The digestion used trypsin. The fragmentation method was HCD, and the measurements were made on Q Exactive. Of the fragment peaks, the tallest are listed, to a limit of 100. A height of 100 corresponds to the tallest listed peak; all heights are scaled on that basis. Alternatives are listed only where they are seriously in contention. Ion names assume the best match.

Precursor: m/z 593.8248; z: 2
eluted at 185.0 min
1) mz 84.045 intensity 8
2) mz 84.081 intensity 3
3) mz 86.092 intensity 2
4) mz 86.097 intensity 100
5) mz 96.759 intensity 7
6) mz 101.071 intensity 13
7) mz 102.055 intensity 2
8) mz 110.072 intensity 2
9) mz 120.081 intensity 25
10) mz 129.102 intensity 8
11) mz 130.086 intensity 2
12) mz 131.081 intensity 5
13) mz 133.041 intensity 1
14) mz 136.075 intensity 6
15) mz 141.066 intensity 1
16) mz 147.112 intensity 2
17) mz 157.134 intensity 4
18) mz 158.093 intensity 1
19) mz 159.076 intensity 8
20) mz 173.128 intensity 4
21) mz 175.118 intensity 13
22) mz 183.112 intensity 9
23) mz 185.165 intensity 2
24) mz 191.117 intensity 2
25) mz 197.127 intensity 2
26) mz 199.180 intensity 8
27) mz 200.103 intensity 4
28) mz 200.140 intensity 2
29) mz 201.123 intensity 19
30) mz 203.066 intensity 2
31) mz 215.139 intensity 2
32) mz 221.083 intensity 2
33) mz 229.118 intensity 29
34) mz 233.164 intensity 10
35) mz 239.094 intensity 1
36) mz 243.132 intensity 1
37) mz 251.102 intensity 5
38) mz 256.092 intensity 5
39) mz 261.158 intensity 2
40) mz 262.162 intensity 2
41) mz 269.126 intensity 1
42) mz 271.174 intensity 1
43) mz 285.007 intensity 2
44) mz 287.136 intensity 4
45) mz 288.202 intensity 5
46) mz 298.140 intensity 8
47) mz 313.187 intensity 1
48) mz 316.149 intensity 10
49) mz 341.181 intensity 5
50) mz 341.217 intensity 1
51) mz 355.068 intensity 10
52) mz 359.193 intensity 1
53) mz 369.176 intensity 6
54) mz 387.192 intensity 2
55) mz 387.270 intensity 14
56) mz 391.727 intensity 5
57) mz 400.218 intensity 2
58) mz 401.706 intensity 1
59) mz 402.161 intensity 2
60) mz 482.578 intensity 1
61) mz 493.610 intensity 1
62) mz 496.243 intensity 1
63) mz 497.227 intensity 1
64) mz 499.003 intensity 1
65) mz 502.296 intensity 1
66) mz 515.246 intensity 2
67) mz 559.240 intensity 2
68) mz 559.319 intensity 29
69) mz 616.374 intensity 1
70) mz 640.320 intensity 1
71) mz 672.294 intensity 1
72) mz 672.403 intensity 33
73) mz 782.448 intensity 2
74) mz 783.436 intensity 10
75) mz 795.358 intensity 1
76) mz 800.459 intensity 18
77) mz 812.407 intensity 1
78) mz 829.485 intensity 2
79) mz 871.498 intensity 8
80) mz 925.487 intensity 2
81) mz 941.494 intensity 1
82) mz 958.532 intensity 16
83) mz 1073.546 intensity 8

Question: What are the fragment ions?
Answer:
175.118 → y1 +R
288.202 → y2 +L
387.270 → y3 +V
502.296 → y4 +D
559.319 → y5 +G
672.403 → y6 +L
800.459 → y7 +Q
871.498 → y8 +A
958.532 → y9 +S
1073.546 → y10 +D
229.118 → b2 +ID
316.149 → b3 +S
515.246 → b5 +AQ
158.093 → y1-NH3
271.174 → y2-NH3
782.448 → y7-H2O
783.436 → y7-NH3
391.727 → y7-H2O(2+)
941.494 → y9-NH3
298.140 → b3-H2O
369.176 → b4-H2O
201.123 → a2
131.081 → int SA-CO
141.066 → int SA-H2O
159.076 → int SA
200.103 → int AQ
203.066 → int DS
269.126 → int SAQ-H2O
287.136 → int SAQ
313.187 → int AQL
400.218 → int SAQL
402.161 → int DSAQ
84.045 → imm(Q-NH3)
86.097 → imm(L/I)
101.071 → imm(Q)

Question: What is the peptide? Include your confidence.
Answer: IDSAQLGDVLR
Certainty: 99%

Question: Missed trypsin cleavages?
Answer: There are none.